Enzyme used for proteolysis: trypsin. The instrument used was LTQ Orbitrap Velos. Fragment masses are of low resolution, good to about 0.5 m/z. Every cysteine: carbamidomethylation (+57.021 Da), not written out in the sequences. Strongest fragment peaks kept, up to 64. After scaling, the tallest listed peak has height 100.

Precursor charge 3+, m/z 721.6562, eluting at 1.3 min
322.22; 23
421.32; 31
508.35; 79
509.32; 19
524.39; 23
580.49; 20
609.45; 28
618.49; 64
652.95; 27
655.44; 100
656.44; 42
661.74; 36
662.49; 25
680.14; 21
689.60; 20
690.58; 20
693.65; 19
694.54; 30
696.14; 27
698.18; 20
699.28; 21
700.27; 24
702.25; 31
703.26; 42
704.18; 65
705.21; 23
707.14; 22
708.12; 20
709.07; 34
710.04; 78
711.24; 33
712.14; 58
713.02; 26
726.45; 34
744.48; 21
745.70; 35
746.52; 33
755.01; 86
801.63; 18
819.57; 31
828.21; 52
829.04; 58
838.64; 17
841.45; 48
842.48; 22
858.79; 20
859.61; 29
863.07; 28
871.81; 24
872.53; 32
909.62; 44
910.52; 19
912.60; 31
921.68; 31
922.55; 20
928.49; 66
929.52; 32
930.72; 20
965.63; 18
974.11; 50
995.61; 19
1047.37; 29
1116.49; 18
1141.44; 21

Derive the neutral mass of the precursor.
Mass (neutral) 2161.947 Da, computed as (m/z − 1.00728) × 3.

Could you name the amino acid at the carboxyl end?
That is arginine (R).

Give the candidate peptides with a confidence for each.
DTETDSRLEGMSDAFSVFR
Confidence: 0.99

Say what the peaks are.
y2 = 322.22, y3 = 421.32, y4 = 508.35, y4 13C = 509.32, b9++ = 524.39, b11-H2O++ = 609.45, b11++ = 618.49, b12-H2O++ = 652.95, y5 = 655.44, y5 13C = 656.44, b12++ = 661.74, y12++ = 680.14, y6 = 726.45, b14++ = 755.01, y14++ = 801.63, b15++ = 828.21, y7 = 841.45, y7 13C = 842.48, b16-H2O++ = 863.07, b16++ = 871.81, y16++ = 909.62, b17++ = 921.68, y8 = 928.49, y8 13C = 929.52, y17++ = 974.11, b9 = 1047.37, y10 = 1116.49

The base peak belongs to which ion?
m/z 655.44 is labelled y5, which refers to the last 5 residues (FSVFR), charge 1+.

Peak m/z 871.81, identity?
The signal at m/z 871.81 is annotated b16++: the first 16 residues (DTETDSRLEGMSDAFS), charge 2+.